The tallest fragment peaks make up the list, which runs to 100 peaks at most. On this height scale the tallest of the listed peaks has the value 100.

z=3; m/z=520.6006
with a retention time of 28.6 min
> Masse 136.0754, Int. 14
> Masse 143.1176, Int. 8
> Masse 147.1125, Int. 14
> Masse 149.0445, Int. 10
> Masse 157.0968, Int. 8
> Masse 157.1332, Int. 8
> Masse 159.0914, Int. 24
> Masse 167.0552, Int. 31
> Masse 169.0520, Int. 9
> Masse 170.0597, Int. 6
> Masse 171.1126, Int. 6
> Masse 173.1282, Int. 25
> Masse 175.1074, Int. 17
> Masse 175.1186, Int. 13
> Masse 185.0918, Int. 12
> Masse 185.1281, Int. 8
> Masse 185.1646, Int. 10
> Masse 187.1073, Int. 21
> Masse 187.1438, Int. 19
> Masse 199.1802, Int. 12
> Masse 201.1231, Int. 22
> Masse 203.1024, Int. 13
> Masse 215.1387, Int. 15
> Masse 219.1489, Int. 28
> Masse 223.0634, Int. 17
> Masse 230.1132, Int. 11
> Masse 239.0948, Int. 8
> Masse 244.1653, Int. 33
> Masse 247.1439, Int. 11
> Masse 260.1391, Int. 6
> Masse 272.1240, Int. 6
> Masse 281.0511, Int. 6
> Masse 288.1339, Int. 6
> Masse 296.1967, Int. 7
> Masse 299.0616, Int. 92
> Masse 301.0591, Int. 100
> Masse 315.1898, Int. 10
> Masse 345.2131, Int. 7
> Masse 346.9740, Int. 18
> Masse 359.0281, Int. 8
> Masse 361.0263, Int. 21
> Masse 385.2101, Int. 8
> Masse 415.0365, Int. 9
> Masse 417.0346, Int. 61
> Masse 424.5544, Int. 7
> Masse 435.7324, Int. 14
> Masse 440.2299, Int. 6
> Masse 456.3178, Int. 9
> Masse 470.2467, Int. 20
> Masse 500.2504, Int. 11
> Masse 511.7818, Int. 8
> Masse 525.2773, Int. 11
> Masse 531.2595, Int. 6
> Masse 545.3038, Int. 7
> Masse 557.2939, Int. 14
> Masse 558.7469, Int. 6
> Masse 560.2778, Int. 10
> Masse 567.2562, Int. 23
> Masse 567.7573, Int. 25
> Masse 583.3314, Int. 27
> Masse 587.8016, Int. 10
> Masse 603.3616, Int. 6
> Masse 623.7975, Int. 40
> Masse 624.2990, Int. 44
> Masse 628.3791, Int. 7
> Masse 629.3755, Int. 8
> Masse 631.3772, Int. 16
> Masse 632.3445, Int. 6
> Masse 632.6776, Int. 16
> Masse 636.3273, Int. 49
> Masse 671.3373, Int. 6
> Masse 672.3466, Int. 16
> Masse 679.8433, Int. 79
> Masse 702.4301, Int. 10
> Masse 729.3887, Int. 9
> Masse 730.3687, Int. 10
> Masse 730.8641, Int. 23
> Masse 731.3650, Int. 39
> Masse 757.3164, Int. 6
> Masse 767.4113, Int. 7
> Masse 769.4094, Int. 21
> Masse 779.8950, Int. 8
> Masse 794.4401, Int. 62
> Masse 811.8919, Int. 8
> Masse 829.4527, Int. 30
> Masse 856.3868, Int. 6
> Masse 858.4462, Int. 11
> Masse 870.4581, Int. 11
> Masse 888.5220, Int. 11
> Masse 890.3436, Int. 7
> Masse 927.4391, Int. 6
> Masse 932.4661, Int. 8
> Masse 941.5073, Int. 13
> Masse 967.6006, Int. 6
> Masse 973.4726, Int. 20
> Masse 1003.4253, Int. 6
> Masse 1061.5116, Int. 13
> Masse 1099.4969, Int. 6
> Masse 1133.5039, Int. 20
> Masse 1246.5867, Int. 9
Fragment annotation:
147.1125,y(1)+
173.1282,a(2)+
201.1231,b(2)+
244.1653,y(2)+
296.1967,b(3)-H2O+
525.2773,y(5)+
558.7469,y(9)-NH3++
567.2562,y(9)++
567.7573,y(9)++ isotope
623.7975,y(10)++
624.2990,y(10)++ isotope
671.3373,y(11)-H2O++
672.3466,y(6)+
730.8641,y(12)++
731.3650,y(12)++ isotope
858.4462,y(7)+
973.4726,y(8)+
1133.5039,y(9)+
1246.5867,y(10)+
Putative IDs:
  VTILC(cam)DK(cm)FSGHPK (0.75)

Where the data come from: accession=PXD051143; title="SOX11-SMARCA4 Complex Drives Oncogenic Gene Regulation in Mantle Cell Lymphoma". Material from Homo sapiens was analysed. Proteins were cut into peptides with trypsin. Mass spectrometer Orbitrap Fusion Lumos, fragmentation HCD.